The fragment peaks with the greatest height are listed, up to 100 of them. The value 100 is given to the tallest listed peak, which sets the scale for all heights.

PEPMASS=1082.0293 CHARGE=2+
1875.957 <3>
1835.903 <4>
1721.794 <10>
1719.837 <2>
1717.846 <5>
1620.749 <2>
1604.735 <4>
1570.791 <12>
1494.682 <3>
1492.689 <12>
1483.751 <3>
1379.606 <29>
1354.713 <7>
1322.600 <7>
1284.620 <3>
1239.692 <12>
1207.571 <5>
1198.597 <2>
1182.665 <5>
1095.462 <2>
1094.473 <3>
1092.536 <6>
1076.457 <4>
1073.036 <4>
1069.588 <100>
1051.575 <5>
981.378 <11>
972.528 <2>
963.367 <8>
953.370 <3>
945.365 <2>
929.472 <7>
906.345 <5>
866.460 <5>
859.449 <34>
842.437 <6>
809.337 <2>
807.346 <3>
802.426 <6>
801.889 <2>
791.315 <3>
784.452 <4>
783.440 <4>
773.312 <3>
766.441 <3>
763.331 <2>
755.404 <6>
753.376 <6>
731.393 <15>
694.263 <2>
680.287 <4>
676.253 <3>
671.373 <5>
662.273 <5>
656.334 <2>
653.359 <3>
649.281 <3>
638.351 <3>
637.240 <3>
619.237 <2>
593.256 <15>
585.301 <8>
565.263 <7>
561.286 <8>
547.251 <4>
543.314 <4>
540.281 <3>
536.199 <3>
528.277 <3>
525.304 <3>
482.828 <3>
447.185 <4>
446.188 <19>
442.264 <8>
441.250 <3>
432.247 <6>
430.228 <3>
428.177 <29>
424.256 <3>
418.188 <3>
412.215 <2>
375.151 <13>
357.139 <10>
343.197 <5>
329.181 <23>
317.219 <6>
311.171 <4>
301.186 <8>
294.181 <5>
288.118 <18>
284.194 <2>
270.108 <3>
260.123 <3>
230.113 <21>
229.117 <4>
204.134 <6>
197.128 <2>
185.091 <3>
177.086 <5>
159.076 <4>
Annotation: b2 = 159.076 | b3 = 230.113 | int. AVI = 284.194 | y2 = 294.181 | a4 = 301.186 | b4-H2O = 311.171 | b4 = 329.181 | int. ITQ = 343.197 | b5-H2O = 424.256 | y3 = 441.250 | b5 = 442.264 | b6-H2O = 525.304 | y4 = 528.277 | b6 = 543.314 | y5 = 585.301 | b7-H2O = 653.359 | b7 = 671.373 | y7 = 755.404 | b8-H2O = 766.441 | b8 = 784.452 | y8 = 842.437 | y9 = 929.472 | p-H2O++ = 1073.036 | y10 = 1092.536 | y11 = 1207.571 | y12 = 1322.600 | y13 = 1379.606 | y14 = 1492.689 | y15 = 1620.749 | y16 = 1721.794
Peptide call: SAAVITQLGDDYSSGLGSFFK, 99%
Formula: C97H147N23O33
Precursor mass error: -4.2 ppm
Bond coverage: 17 of 20
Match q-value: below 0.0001
Measured neutral mass: 2162.044 Da

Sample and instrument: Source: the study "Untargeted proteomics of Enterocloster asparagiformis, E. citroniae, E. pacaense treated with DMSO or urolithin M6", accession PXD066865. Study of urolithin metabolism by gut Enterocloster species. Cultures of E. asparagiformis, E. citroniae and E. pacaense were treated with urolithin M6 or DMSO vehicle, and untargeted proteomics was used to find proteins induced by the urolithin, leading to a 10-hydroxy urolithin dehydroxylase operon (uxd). The sample: material: cell lysate; treatment: vehicle (DMSO); time: 4 h. Protease for the digest: trypsin. The mass spectrometer was Orbitrap Fusion.